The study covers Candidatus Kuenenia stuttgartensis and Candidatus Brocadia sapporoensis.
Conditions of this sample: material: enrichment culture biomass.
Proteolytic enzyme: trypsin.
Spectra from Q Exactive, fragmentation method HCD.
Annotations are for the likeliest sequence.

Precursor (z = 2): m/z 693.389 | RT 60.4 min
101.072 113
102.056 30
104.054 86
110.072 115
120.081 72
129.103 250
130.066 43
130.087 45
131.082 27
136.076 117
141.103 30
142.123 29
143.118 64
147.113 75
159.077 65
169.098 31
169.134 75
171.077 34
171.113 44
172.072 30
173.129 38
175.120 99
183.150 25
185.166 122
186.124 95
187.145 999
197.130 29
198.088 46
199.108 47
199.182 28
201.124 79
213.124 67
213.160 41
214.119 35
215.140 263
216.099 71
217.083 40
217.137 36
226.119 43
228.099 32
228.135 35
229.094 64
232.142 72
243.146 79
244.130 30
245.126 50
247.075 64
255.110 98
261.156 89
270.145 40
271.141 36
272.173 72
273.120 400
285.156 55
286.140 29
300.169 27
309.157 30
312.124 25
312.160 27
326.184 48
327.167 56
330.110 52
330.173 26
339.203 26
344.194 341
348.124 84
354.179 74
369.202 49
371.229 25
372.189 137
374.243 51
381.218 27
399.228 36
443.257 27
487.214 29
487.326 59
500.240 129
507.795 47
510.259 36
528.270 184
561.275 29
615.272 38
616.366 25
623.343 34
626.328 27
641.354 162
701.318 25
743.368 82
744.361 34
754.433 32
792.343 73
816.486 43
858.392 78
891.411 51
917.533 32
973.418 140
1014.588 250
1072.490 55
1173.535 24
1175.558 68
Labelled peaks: {"102.056": "Imm-E", "129.103": "y1-H2O", "130.087": "y1-NH3", "131.082": "a2", "147.113": "y1", "159.077": "b2", "172.072": "int. GGG", "198.088": "b3-H2O", "214.119": "int. GGV", "216.099": "b3", "243.146": "y2-H2O", "244.130": "y2-NH3", "245.126": "a4", "255.110": "b4-H2O", "261.156": "y2", "271.141": "int. GGGV", "273.120": "b4", "286.140": "int. PTS", "344.194": "a5", "354.179": "b5-H2O", "372.189": "b5", "374.243": "y3", "399.228": "int. PTSL", "487.326": "y4", "507.795": "y9++", "528.270": "int. PTSLE", "616.366": "y5", "641.354": "int. PTSLEI", "816.486": "y7", "917.533": "y8", "1014.588": "y9"}
Proposed peptide: TGGGVPTSLEIINK
Posterior probability: 99%
Alternative assignments: none
Modified residues: none | Formula: C60H104N16O21 | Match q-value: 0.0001 | Precursor neutral mass: 1384.763 Da